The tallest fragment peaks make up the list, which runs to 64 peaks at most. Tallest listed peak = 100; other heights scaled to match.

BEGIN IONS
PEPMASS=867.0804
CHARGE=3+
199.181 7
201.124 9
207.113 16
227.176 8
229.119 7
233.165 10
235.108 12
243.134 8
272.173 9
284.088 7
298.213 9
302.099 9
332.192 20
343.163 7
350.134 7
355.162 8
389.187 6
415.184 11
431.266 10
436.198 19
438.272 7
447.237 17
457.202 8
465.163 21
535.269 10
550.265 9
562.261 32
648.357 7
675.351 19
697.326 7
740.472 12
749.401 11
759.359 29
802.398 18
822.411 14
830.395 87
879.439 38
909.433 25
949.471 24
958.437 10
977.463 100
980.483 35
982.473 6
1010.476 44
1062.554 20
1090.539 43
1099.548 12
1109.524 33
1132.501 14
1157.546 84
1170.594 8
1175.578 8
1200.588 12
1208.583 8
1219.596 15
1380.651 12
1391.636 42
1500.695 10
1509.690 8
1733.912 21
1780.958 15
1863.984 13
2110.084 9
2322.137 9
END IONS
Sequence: RLC(+57.02)NSQAFIEGDVETGFIDNWK (prob. 99%)
Monoisotopic mass: 2598.2173 Da | Matched intensity: 59% | Bond coverage: 13 of 21 | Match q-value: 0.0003 | From protein: Uncharacterized protein (SMACR_01282, A0A8S8ZXI4) | Organism: Sordaria macrospora
Peak labels: internal VE-CO at 201.124; internal VE at 229.119; internal IE at 243.134; internal EGD-H2O at 284.088; internal EGD at 302.099; internal IDN at 343.163; internal IEGD at 415.184; y3 at 447.237; y4 at 562.261; y5 at 675.351; b6 at 759.359; a7 at 802.398; y6 at 822.411; b7 at 830.395; y7 at 879.439; a8 at 949.471; b8 at 977.463; y8 at 980.483; b18-H2O^2 at 1010.476; a9 at 1062.554; b9 at 1090.539; y9 at 1109.524; y10 at 1208.583; b10 at 1219.596; y12 at 1380.651; b12 at 1391.636; y13 at 1509.690

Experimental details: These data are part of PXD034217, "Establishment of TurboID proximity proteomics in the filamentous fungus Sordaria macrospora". The biological source of the sample is Sordaria macrospora. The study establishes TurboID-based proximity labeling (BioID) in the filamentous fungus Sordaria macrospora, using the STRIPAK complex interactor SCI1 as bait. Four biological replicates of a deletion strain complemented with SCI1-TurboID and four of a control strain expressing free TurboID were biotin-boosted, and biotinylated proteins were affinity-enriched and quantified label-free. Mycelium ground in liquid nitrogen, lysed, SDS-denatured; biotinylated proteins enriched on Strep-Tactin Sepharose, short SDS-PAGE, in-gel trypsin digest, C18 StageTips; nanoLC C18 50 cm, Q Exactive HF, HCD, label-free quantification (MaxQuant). Digestion of the proteins employed trypsin. Measurements were performed with Q Exactive HF as the instrument. Note that fragments of known charge are reported as if singly charged.